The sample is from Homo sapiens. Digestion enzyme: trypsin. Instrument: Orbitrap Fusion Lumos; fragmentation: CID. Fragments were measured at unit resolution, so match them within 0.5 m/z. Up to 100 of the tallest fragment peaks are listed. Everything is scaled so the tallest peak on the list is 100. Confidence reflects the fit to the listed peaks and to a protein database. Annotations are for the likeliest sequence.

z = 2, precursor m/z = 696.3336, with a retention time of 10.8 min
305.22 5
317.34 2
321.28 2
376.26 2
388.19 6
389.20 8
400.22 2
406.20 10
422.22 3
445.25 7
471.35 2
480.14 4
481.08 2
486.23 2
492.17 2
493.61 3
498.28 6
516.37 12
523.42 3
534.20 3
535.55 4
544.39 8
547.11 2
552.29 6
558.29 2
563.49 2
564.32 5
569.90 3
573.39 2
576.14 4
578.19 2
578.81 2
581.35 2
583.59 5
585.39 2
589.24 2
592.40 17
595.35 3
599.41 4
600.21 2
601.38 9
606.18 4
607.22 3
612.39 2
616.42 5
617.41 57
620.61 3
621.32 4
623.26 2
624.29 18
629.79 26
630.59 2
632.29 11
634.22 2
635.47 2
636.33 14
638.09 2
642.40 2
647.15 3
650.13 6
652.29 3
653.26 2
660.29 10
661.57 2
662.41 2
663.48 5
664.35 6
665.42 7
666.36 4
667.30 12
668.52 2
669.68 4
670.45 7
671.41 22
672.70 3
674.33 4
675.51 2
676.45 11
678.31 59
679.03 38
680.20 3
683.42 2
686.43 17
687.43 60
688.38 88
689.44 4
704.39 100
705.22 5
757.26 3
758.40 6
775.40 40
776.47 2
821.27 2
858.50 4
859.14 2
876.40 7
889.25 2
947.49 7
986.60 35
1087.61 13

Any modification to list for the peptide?
Yes, it has a TMT 6/10/11-plex tag on the N-terminus.

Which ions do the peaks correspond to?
{"305.22": "y3+ +NGD", "406.20": "y4+ +T", "534.20": "y5+ +Q", "688.38": "y7+ +PG", "775.40": "y8+ +S", "876.40": "y9+ +T", "947.49": "y10+ +A", "445.25": "b2+ +(+229.16)-SQ", "516.37": "b3+ +A", "617.41": "b4+ +T", "704.39": "b5+ +S", "986.60": "b8+ +PGQ", "1087.61": "b9+ +T", "388.19": "y4-H2O+", "389.20": "y4-NH3+", "671.41": "y7-NH3+", "758.40": "y8-NH3+", "498.28": "b3-H2O+", "599.41": "b4-H2O+", "686.43": "b5-H2O+", "676.45": "a5+", "687.43": "p-H2O++", "689.44": "y7+ 13C", "705.22": "b5+ 13C", "776.47": "y8+ 13C"}

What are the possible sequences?
1. (+229.16)-SQATSPGQTNGD (99%)